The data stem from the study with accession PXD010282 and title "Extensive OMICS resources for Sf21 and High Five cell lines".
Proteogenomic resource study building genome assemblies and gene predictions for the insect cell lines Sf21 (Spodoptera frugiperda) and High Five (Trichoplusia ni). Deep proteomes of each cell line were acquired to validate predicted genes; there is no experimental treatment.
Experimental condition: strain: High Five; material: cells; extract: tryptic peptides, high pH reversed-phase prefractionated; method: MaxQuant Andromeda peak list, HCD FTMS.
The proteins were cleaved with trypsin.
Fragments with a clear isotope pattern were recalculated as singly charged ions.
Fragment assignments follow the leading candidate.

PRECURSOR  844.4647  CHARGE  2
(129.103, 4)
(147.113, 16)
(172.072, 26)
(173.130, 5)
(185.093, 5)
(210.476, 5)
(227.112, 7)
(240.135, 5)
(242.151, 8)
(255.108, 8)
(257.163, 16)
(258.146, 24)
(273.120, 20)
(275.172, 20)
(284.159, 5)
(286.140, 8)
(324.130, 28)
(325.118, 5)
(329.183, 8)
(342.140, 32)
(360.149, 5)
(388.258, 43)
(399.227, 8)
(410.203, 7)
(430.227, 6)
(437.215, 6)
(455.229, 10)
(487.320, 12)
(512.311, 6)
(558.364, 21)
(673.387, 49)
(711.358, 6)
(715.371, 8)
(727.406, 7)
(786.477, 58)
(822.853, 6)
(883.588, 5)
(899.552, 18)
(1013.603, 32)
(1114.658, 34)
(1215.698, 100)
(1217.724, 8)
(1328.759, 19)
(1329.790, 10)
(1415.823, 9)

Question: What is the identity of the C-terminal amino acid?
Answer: Residue: lysine (K).

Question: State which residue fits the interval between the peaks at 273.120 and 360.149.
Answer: Peak-to-peak difference 87.029; matches serine (S), residue mass 87.032.

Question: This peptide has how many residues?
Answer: Length: 16 residues.

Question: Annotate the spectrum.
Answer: y1 at 147.113, y2 at 275.172, y3 at 388.258, y4 at 487.320, y5 at 558.364, y6 at 673.387, y7 at 786.477, y8 at 899.552, y9 at 1013.603, y10 at 1114.658, y11 at 1215.698, y12 at 1328.759, y13 at 1415.823, b2 at 172.072, b3 at 273.120, b4 at 360.149, y1-H2O at 129.103, y2-H2O at 257.163, y2-NH3 at 258.146, b3-H2O at 255.108, b4-H2O at 342.140, b5-H2O at 455.229, internal IQ at 242.151, internal DAV at 286.140, internal TNL at 329.183, internal IDAV at 399.227

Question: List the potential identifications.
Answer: GNTSLTTNLIDAVIQK, 0.99

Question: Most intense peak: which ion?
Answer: The peak at m/z 1215.698 is assigned to y11, which represents the last 11 residues (TTNLIDAVIQK), charge 1+.

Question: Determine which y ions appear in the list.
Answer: y1, y2, y3, y4, y5, y6, y7, y8, y9, y10, y11, y12 and y13.

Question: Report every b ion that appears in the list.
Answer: b2, b3 and b4.